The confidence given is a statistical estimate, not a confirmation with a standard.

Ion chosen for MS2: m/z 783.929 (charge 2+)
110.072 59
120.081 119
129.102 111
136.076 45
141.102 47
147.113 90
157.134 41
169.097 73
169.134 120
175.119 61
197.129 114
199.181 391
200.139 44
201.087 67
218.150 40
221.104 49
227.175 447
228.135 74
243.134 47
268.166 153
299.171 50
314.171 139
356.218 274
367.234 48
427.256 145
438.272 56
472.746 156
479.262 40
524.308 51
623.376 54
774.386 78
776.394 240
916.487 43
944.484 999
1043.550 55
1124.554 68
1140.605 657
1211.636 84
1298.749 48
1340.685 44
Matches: {"LLEAPVPAPAENAFK": 0.99}
Formula: C73H115N17O21 | Calculated monoisotopic mass: 1565.8453 Da | Intensity explained: 85% | Bond coverage: 8 of 14 | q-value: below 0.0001
Annotation:
110.072 59 ?
120.081 119 F immonium
129.102 111 y_1-H2O
136.076 45 ?
141.102 47 AP-CO internal
147.113 90 y_1
157.134 41 ?
169.097 73 AP internal
169.134 120 PV-CO internal
175.119 61 ?
197.129 114 PV internal
199.181 391 a_2
200.139 44 ?
201.087 67 EA internal
218.150 40 ?
221.104 49 ?
227.175 447 b_2
228.135 74 ?
243.134 47 LE internal
268.166 153 APV internal
299.171 50 ?
314.171 139 LEA internal
356.218 274 b_3
367.234 48 ?
427.256 145 b_4
438.272 56 ?
472.746 156 y_9 2+
479.262 40 y_4
524.308 51 b_5
623.376 54 b_6
774.386 78 ?
776.394 240 y_7
916.487 43 ?
944.484 999 y_9
1043.550 55 y_10
1124.554 68 ?
1140.605 657 y_11
1211.636 84 y_12
1298.749 48 ?
1340.685 44 y_13

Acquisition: Organism of origin: Drosophila melanogaster. Sample details: strain: S2R+; material: cells; genotype: control knockdown (lacZ dsRNA). Protease used: trypsin. Acquisition details: instrument Q Exactive Plus, fragmentation HCD.